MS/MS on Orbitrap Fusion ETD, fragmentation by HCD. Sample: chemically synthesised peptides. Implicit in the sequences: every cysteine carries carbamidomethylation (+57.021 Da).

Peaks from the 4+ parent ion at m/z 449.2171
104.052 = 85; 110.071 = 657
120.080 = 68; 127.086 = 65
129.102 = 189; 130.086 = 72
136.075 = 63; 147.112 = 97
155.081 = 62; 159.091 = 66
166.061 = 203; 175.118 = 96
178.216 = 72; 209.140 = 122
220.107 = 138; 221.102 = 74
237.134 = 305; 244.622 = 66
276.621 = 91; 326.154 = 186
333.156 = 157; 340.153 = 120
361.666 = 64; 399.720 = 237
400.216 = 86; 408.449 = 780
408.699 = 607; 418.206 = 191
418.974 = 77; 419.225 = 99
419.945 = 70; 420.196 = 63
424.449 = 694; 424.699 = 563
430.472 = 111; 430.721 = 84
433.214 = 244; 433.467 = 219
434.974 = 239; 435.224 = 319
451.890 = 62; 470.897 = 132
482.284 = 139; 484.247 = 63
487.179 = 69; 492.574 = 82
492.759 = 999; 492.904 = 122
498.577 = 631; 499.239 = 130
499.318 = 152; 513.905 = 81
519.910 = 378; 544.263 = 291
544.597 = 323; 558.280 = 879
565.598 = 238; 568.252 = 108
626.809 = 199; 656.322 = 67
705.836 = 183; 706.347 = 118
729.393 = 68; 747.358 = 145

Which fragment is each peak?
175.12: y1 +R
399.72: y7^2
492.76: y8^2 +W
558.28: y9^2 +M
626.81: y10^2 +H
418.21: y10^3
451.89: y11^3 +T
705.84: y12^2 +G
470.90: y12^3
519.91: y13^3 +M[+15.9949]
565.60: y14^3 +H
424.45: y14^4
237.13: b2 +VH
221.10: b4^2 +M[+15.9949]G
340.15: b6^2 +TH
482.28: y4-NH3
484.25: y8-NH3^2
209.14: a2
433.21: parent-CH4SO^4
104.05: immonium M
110.07: immonium H
159.09: immonium W
400.22: y7^2 isotope
424.70: y14^4 isotope
433.47: parent-CH4SO^4 isotope
706.35: y12^2 isotope

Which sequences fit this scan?
1) VHM[+15.9949]GTHMWNNAPARR | almost certain